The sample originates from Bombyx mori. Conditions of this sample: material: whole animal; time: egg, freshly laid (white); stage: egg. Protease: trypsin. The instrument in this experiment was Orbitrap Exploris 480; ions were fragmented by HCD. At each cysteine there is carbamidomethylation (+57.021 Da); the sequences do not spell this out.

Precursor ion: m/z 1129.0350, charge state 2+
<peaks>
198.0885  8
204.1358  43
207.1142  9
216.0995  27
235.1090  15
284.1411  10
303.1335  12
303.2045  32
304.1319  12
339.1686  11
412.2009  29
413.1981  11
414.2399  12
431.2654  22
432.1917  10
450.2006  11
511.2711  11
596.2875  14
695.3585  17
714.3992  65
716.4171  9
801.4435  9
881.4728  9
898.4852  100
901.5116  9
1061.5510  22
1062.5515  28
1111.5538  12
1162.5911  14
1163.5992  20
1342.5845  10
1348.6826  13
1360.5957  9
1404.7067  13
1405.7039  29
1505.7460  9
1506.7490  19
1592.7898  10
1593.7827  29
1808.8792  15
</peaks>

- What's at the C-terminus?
  K, lysine.

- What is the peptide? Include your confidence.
  FSSQSQSTGGQTYPSPWQVGK
Confidence: firm, 99%

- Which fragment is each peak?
  y8+: 898.4852
y6+: 714.3992
y2+: 204.1358
y3+: 303.2045
internal PWQ: 412.2009
y9+ iso1: 1062.5515
internal SQ: 216.0995
y9+: 1061.5510
y4+: 431.2654
y10+ iso1: 1163.5992
internal PSPWQV: 695.3585
b2+: 235.1090
y10+: 1162.5911
internal PSPWQ: 596.2875
y13+: 1404.7067
y4-NH3+: 414.2399
internal SSQ: 303.1335
b3-H2O+: 304.1319
internal PWQV: 511.2711
b4+: 450.2006
internal PW: 284.1411
b4-H2O+: 432.1917
y15+: 1592.7898
a2+: 207.1142
y14+: 1505.7460
internal SQ-H2O: 198.0885

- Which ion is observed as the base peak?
  The ion y8+ gives the peak at m/z 898.4852; it corresponds to the last 8 residues (PSPWQVGK), charge 1+.

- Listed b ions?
  b2 and b4.

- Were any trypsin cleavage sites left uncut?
  None were missed.